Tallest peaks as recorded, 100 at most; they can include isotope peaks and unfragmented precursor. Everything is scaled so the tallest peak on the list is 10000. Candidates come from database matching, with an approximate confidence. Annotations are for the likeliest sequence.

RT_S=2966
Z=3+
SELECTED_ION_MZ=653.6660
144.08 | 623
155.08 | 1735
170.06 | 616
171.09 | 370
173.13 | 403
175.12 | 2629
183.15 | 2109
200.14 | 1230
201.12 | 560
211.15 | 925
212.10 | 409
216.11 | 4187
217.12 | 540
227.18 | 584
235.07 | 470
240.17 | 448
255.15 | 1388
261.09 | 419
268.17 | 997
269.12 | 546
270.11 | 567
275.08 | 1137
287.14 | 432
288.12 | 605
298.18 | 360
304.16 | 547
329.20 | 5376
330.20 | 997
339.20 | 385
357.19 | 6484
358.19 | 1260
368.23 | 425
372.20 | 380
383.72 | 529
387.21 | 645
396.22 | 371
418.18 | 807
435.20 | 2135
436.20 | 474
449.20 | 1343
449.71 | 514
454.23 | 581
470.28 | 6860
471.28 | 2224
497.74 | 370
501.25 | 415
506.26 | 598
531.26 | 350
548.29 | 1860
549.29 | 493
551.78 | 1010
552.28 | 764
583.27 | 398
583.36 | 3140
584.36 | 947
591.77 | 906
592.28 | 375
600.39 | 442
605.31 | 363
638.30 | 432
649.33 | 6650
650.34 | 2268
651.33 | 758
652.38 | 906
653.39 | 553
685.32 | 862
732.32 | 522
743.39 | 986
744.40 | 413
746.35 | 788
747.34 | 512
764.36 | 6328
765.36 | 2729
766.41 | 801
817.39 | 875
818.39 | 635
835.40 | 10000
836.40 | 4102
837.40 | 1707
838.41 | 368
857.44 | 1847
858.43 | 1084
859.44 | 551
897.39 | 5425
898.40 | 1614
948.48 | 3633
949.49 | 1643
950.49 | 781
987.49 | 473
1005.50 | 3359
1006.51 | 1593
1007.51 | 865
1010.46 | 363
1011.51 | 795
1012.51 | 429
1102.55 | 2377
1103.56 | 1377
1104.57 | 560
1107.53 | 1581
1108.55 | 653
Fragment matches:
- y1, 175.12
- y2, 304.16
- y3, 435.20
- y4, 548.29
- y5, 649.33
- y6, 764.36
- y7, 835.40
- y8, 948.48
- y9, 1005.50
- y10, 1102.55
- y10++, 551.78
- b2, 357.19
- b3, 470.28
- b4, 583.36
- b5, 743.39
- b6, 857.44
- b8, 1011.51
- y2-NH3, 287.14
- y3-NH3, 418.18
- y4-NH3, 531.26
- y6-H2O, 746.35
- y7-H2O, 817.39
- y9-H2O, 987.49
- a1, 216.11
- a2, 329.20
- internal PG, 155.08
- internal NP, 212.10
- internal LL, 227.18
- internal ME, 261.09
- internal PGL, 268.17
- internal NPG, 269.12
- internal ADT-H2O, 270.11
- internal C[Carbamidomethyl]N, 275.08
- internal ADT, 288.12
- internal PGLA, 339.20
- internal LLC[Carbamidomethyl], 387.21
- internal PGLAD, 454.23
- internal LLC[Carbamidomethyl]N, 501.25
- a1 isotope, 217.12
- a2 isotope, 330.20
- b2 isotope, 358.19
- y3 isotope, 436.20
- b3 isotope, 471.28
- y4 isotope, 549.29
- y10++ isotope, 552.28
- b4 isotope, 584.36
- y5 isotope, 650.34
- b5 isotope, 744.40
- y6 isotope, 765.36
- y7 isotope, 836.40
- y7 2nd isotope, 837.40
- y7 3rd isotope, 838.41
- b6 isotope, 858.43
- b6 2nd isotope, 859.44
- y8 isotope, 949.49
- y8 2nd isotope, 950.49
- y9 isotope, 1006.51
- y9 2nd isotope, 1007.51
- b8 isotope, 1012.51
- y10 isotope, 1103.56
- y10 2nd isotope, 1104.57
Candidate sequences: {"[Carbamidomethyl]-WLLLC[Carbamidomethyl]NPGLADTIMER": "75%"}
Precursor neutral mass: 1957.976 Da

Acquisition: Source species: Sus scrofa domesticus. Sample conditions: material: decellularized heart extracellular matrix hydrogel. Digestion: trypsin. Note that the data were acquired on Q Exactive HF with HCD fragmentation.